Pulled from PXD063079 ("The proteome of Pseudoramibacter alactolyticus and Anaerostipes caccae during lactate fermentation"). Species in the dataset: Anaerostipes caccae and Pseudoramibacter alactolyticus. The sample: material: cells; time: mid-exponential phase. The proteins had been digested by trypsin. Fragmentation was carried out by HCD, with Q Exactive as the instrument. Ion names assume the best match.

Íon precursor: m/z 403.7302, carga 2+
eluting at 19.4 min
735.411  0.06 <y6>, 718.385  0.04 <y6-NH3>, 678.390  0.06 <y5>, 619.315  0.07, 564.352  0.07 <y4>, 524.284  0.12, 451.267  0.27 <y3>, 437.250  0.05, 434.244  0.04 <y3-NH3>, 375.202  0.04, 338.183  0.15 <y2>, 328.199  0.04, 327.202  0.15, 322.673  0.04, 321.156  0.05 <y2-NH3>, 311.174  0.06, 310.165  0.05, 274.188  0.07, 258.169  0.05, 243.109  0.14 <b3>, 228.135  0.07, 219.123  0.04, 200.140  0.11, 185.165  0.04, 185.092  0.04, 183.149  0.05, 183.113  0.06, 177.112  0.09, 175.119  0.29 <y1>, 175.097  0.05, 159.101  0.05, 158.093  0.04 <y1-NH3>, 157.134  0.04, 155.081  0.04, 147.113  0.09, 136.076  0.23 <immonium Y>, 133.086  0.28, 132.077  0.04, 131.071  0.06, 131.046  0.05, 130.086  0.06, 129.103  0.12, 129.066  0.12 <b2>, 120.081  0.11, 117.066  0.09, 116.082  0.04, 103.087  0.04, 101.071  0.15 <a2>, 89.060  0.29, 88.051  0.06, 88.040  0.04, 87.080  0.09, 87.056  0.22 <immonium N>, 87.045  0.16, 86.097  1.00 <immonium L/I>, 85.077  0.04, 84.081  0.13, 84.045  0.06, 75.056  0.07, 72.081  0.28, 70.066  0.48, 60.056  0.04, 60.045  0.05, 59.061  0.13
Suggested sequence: AGNILYR
P(correct): 0.99
Theoretical neutral mass: 805.4446 Da
Share of listed intensity explained: 41%
Bond coverage: 6 of 6
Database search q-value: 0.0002
Protein: Large ribosomal subunit protein bL27 (rpmA, B0MCC6)
Species: Anaerostipes caccae
Precursor neutral mass: 805.446 Da